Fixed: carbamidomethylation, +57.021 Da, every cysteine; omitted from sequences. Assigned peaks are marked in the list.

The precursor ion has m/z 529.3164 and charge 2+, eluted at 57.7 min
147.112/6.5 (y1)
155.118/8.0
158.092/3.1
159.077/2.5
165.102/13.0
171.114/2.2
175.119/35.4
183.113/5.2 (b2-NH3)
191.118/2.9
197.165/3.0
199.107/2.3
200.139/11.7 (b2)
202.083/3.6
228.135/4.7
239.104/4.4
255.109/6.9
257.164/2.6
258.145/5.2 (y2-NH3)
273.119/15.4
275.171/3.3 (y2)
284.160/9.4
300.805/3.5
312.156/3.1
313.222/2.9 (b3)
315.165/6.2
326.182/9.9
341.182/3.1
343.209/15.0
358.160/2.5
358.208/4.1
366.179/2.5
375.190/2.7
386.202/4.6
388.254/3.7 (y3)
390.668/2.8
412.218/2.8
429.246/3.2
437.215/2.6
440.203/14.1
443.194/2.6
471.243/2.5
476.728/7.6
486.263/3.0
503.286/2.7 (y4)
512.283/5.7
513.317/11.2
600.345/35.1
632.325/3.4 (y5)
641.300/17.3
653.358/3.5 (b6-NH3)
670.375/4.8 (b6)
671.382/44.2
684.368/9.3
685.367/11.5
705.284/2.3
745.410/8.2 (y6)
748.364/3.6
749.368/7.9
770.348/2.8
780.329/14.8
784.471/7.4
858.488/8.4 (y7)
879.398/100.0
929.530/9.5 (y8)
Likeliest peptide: KAILEDLQK
Chance of being right: 0.90
Monoisotopic mass: 1056.6179 Da
Precursor mass error: +0.3 ppm
Explained intensity: 14%
Bonds covered: 8 of 8
Species: Rattus norvegicus
Observed mass: 1056.618 Da
Likely interfering peptide: ASNLASGIPAR [z=2] - 159.077 b2 | 175.119 y1 | 273.119 b3 | 343.209 y3 | 386.202 b4 | 513.317 y5 | 600.345 y6 | 671.382 y7 | 784.471 y8

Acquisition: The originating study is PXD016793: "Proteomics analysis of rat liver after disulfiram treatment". Sample: Rattus norvegicus. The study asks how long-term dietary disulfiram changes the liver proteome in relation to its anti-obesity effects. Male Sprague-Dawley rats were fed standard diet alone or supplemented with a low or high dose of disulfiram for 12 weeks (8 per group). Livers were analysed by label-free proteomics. Sample details: strain: Sprague-Dawley; material: liver; treatment: none (standard diet alone); dose: 0 mg/kg body weight; medium: standard diet; time: 12 weeks. The digesting enzyme was trypsin. The peptide ions were fragmented by HCD; the mass spectrometer was Q Exactive.